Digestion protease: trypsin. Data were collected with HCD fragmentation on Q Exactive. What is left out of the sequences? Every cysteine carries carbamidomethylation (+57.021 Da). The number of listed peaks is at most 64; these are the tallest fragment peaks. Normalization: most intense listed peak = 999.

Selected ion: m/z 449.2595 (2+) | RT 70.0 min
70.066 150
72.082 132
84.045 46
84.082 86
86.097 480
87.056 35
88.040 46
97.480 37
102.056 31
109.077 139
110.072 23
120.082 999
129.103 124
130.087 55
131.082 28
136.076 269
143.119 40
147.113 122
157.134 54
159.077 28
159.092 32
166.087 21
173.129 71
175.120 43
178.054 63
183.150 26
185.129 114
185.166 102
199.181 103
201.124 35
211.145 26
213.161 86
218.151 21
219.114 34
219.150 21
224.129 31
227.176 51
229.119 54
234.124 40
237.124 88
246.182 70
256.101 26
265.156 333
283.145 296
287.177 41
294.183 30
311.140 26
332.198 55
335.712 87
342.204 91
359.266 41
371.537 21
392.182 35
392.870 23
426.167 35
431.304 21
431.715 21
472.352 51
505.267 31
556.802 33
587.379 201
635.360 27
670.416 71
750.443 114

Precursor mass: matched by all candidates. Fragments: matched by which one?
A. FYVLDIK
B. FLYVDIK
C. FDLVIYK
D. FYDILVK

Select D (FYDILVK). b and y ions that find a matching peak: 4 for A, 2 for B, 2 for C and 8 for D.

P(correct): 99%
Interpreted peaks:
147.113 → y(1)+
246.182 → y(2)+
359.266 → y(3)+
472.352 → y(4)+
587.379 → y(5)+
750.443 → y(6)+
311.140 → b(2)+
426.167 → b(3)+
129.103 → y(1)-H2O+
130.087 → y(1)-NH3+
283.145 → a(2)+
185.166 → int. LV-CO
199.181 → int. IL-CO
201.124 → int. DI-CO
213.161 → int. LV
227.176 → int. IL
229.119 → int. DI
342.204 → int. DIL
392.182 → int. YDI
505.267 → int. YDIL
72.082 → imm. V
84.082 → imm. K-NH3
86.097 → imm. L/I
88.040 → imm. D
120.082 → imm. F
136.076 → imm. Y